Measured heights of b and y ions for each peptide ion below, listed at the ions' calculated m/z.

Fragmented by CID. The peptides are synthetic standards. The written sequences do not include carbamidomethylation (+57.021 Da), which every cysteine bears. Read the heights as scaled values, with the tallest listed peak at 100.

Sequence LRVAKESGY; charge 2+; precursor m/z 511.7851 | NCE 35
<peaks>
• 182.08; 38 = y1
• 239.10; 23 = y2
• 270.19; 6 = b2
• 284.70; 2 = b5(2+)
• 326.13; 21 = y3
• 349.22; 21 = b6(2+)
• 369.26; 47 = b3
• 392.74; 42 = b7(2+)
• 421.25; 40 = b8(2+)
• 440.30; 73 = b4
• 455.18; 8 = y4
• 568.39; 100 = b5
• 583.27; 14 = y5
• 654.31; 15 = y6
• 697.44; 81 = b6
• 753.38; 6 = y7
• 784.47; 10 = b7
• 841.49; 7 = b8
</peaks>

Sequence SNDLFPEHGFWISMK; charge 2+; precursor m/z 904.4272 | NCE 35
<peaks>
• 317.11; 9 = b3
• 365.19; 4 = y3
• 430.19; 9 = b4
• 470.71; 2 = b8(2+)
• 478.27; 4 = y4
• 499.22; 2 = b9(2+)
• 503.25; 4 = y8(2+)
• 572.76; 3 = b10(2+)
• 577.26; 10 = b5
• 616.30; 13 = y10(2+)
• 664.35; 7 = y5
• 665.80; 3 = b11(2+)
• 674.31; 29 = b6
• 689.83; 7 = y11(2+)
• 722.34; 3 = b12(2+)
• 746.38; 17 = y12(2+)
• 765.85; 2 = b13(2+)
• 803.89; 15 = y13(2+)
• 811.42; 4 = y6
• 831.37; 6 = b14(2+)
• 860.91; 10 = y14(2+)
• 868.44; 20 = y7
• 940.42; 5 = b8
• 997.44; 2 = b9
• 1005.50; 10 = y8
• 1144.51; 4 = b10
• 1231.59; 100 = y10
• 1330.59; 4 = b11
• 1378.66; 10 = y11
• 1443.67; 11 = b12
• 1491.75; 1 = y12
• 1530.70; 2 = b13
• 1606.77; 1 = y13
• 1661.74; 4 = b14
</peaks>

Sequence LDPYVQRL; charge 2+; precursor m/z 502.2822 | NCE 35
<peaks>
• 229.12; 4 = b2
• 388.23; 100 = y6(2+)
• 416.26; 2 = y3
• 436.73; 7 = b7(2+)
• 445.74; 2 = y7(2+)
• 515.33; 2 = y4
• 588.30; 2 = b5
• 775.45; 10 = y6
</peaks>

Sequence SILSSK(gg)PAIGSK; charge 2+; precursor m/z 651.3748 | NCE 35
<peaks>
• 201.12; 8 = b2
• 234.14; 1 = y2
• 291.17; 18 = y3
• 314.21; 9 = b3
• 401.24; 5 = b4
• 404.25; 5 = y4
• 407.74; 2 = y7(2+)
• 451.26; 8 = y8(2+)
• 475.29; 2 = y5
• 488.27; 2 = b5
• 494.77; 33 = y9(2+)
• 551.32; 100 = y10(2+)
• 572.34; 76 = y6
• 607.86; 2 = y11(2+)
• 730.41; 20 = b6
• 814.48; 17 = y7
• 898.50; 3 = b8
• 901.51; 24 = y8
• 988.54; 48 = y9
• 1011.58; 20 = b9
• 1068.60; 2 = b10
• 1101.63; 12 = y10
• 1155.64; 2 = b11
</peaks>

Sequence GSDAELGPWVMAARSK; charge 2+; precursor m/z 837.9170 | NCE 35
<peaks>
• 260.09; 1 = b3
• 331.12; 3 = b4
• 390.25; 4 = y3
• 460.17; 5 = b5
• 461.28; 6 = y4
• 523.28; 6 = y9(2+)
• 532.32; 18 = y5
• 551.79; 8 = y10(2+)
• 573.25; 5 = b6
• 608.34; 18 = y11(2+)
• 630.27; 5 = b7
• 663.36; 35 = y6
• 672.86; 12 = y12(2+)
• 708.38; 39 = y13(2+)
• 721.35; 2 = b14(2+)
• 727.33; 4 = b8
• 762.43; 16 = y7
• 764.86; 5 = b15(2+)
• 765.89; 11 = y14(2+)
• 809.41; 14 = y15(2+)
• 913.41; 5 = b9
• 948.51; 3 = y8
• 1012.47; 9 = b10
• 1045.56; 66 = y9
• 1102.58; 100 = y10
• 1143.51; 4 = b11
• 1214.55; 3 = b12
• 1215.67; 29 = y11
• 1285.59; 3 = b13
• 1344.71; 9 = y12
• 1441.69; 6 = b14
• 1528.72; 3 = b15
</peaks>